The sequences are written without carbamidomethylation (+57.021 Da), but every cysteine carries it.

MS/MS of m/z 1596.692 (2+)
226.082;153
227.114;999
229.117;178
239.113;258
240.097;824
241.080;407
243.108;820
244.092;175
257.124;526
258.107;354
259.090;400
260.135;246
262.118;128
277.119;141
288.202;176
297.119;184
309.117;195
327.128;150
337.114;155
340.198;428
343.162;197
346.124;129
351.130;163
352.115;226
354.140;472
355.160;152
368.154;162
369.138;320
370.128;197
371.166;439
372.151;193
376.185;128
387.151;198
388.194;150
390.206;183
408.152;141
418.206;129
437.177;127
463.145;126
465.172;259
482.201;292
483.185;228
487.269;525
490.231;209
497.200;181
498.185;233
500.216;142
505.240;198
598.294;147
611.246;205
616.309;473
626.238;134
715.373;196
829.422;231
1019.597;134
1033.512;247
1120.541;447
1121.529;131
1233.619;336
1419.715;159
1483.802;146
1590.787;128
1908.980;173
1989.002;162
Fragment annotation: 227.11 (y(2) +AH); 340.20 (y(3) +L); 487.27 (y(4) +F); 616.31 (y(5) +E); 715.37 (y(6) +V); 829.42 (y(7) +N); 1033.51 (y(9) +GF); 1120.54 (y(10) +S); 1233.62 (y(11) +L); 1419.72 (y(13) +SV); 1590.79 (y(15) +GN); 243.11 (b(3) +GGQ); 371.17 (b(4) +Q); 598.29 (y(5)-H2O); 226.08 (b(3)-NH3); 354.14 (b(4)-NH3); 482.20 (b(5)-NH3); 611.25 (b(6)-NH3); 229.12 (int(VE)); 240.10 (int(QE-H2O)); 241.08 (int(EE-H2O)); 244.09 (int(NE)); 257.12 (int(QQ)); 258.11 (int(QE)); 259.09 (int(EE)); 262.12 (int(FN)); 277.12 (int(EF)); 343.16 (int(NVE)); 346.12 (int(EES)); 369.14 (int(QEE-H2O)); 372.15 (int(EQN)); 376.19 (int(VEF)); 387.15 (int(QEE)); 418.21 (int(GFNV)); 490.23 (int(FNVE))
Candidates, best first:
* GGQQQEEESEEQNEGNSVLSGFNVEFLAH (0.90)
Molecular formula: C133H198N38O54
Calculated monoisotopic mass: 3191.3916 Da
Explained intensity: 69%
Termini: one end was not made by the enzyme
Order not shown by the fragments: G1-Q3, Q5-E14, G15-N16, S17-V18, G21-F22, A28-H29

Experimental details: Proteins were proteolysed with trypsin. The method of fragmentation was HCD.